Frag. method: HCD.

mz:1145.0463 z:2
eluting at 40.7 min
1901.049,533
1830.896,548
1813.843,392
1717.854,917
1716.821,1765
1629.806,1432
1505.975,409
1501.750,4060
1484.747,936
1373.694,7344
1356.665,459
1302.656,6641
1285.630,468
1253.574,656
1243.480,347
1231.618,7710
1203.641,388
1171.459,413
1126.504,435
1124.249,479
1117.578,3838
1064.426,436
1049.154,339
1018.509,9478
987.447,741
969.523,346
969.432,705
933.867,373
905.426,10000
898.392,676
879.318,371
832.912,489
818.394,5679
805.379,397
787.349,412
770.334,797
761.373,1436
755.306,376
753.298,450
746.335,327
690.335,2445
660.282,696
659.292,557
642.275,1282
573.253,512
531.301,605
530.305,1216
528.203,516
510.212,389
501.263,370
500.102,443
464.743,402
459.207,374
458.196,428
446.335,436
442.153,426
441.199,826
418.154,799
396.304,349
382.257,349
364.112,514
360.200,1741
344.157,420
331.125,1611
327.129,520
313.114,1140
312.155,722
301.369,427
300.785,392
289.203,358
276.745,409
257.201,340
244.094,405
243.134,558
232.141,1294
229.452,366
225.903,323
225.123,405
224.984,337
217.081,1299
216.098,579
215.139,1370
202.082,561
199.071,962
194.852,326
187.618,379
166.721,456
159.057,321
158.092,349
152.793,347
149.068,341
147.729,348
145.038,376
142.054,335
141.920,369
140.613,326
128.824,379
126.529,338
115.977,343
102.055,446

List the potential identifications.
ELSENSQQAANVLSGAC(cam)GLQRG
Confidence in the match: 99%

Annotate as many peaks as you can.
ion	m/z
a1	102.055
int. SE-H2O	199.071
int. NS	202.082
a2	215.139
int. SQ	216.098
int. SE	217.081
b2-H2O	225.123
y2	232.141
b2	243.134
int. EN	244.094
b3-H2O	312.155
int. SEN-H2O	313.114
int. SEN	331.125
int. SQQ	344.157
y3	360.200
int. SENS	418.154
b4-H2O	441.199
int. NSQQ	458.196
b4	459.207
y5	530.305
b5	573.253
b6-H2O	642.275
b6	660.282
y6	690.335
y7	761.373
b7-H2O	770.334
y8	818.394
b8-H2O	898.392
y9	905.426
b9-H2O	969.432
b9	987.447
y10	1018.509
y11	1117.578
y12	1231.618
b12-H2O	1253.574
y13-NH3	1285.630
y13	1302.656
y14-NH3	1356.665
y14	1373.694
y15	1501.750
y16	1629.806
y18-NH3	1813.843
y18	1830.896

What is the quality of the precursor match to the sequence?
Calc. m/z 1145.0480, error -1.5 ppm.

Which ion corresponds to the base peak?
Assignment for m/z 905.426: y9, i.e. the last 9 residues (SGACGLQRG), charge 1+.

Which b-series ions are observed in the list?
b2, b4, b5, b6 and b9.

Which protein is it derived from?
Acyl-coenzyme A synthetase ACSM2A, mitochondrial (ACSM2A, Q08AH3), residues 85 to 106.